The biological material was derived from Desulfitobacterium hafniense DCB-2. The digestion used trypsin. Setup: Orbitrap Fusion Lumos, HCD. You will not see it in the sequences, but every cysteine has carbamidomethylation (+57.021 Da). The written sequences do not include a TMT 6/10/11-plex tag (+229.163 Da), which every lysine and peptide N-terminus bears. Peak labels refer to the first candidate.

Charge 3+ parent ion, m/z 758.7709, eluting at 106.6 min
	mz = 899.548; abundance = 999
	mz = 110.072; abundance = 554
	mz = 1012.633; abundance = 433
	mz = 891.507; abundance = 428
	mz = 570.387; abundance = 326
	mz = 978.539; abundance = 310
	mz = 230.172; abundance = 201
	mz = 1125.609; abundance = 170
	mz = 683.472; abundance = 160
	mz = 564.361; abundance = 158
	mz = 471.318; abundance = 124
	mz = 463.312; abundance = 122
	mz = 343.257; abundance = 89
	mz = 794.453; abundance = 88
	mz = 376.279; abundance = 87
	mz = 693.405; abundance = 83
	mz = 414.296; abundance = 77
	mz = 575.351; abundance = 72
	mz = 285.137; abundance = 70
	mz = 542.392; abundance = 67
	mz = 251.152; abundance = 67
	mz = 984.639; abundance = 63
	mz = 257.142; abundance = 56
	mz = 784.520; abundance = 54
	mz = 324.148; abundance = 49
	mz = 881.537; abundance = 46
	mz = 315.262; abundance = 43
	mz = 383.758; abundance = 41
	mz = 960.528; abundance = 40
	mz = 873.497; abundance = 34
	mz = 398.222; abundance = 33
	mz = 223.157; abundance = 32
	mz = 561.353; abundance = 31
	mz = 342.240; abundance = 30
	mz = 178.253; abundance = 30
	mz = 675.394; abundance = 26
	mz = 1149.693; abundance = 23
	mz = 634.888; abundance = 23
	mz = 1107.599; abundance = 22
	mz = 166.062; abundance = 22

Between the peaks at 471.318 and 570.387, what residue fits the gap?
A residue mass of 99.068, that of valine (V), matches the observed gap of 99.069.

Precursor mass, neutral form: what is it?
Using (m/z − 1.00728) × 3, the mass is 2273.291 Da.

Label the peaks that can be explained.
y1 376.28
y2 463.31
y3 564.36
y4 693.41
y5 794.45
y6 891.51
y7 978.54
y8 1125.61
b1 343.26
b2 414.30
b3 471.32
b4 570.39
b5 683.47
b6 784.52
b7 899.55
b8 1012.63
b9 1149.69
b9²⁺ 575.35
y2-H2O²⁺ 223.16
y4-H2O 675.39
y6-H2O 873.50
y7-H2O 960.53
y8-H2O 1107.60
b7-H2O 881.54
a1 315.26
a4 542.39
a8 984.64
int LH 251.15
int HF-CO 257.14
int HF 285.14
int LHF 398.22
immonium H 110.07
whole tag 230.17

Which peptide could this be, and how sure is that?
LAGVLTDLHFSPTETSK
Reliability: 99%